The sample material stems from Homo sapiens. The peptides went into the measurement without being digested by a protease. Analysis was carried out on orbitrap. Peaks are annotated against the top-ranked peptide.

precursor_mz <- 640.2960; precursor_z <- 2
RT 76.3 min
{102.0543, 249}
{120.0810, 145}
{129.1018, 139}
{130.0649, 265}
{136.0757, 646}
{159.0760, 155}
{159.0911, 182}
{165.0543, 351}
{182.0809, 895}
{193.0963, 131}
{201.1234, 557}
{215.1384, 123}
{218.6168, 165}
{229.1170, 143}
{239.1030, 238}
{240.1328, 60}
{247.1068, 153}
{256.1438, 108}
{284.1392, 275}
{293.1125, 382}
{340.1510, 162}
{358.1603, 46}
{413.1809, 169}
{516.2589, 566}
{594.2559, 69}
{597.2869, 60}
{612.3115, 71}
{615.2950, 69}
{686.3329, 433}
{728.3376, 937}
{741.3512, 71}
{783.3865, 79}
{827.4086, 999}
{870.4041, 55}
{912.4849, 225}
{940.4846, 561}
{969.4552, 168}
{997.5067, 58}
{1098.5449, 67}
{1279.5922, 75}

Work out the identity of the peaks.
182.0809  y1 +Y
594.2559  y4 +PWE
229.1170  b2 +DL
358.1603  b3 +E
615.2950  b5 +KE
686.3329  b6 +A
783.3865  b7 +P
969.4552  b8 +W
293.1125  y2-H2O
340.1510  b3-H2O
597.2869  b5-H2O
201.1234  a2
413.1809  internal-PWE
102.0543  immonium E
136.0757  immonium Y
159.0911  immonium W

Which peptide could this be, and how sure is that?
  DLEKEAPWEY (99%)
Likely interfering peptide: RIMDPDVITGY/2 at m/z 640.32, with y2 239.1030, b4 516.2589, b6 728.3376, b7 827.4086, b8 940.4846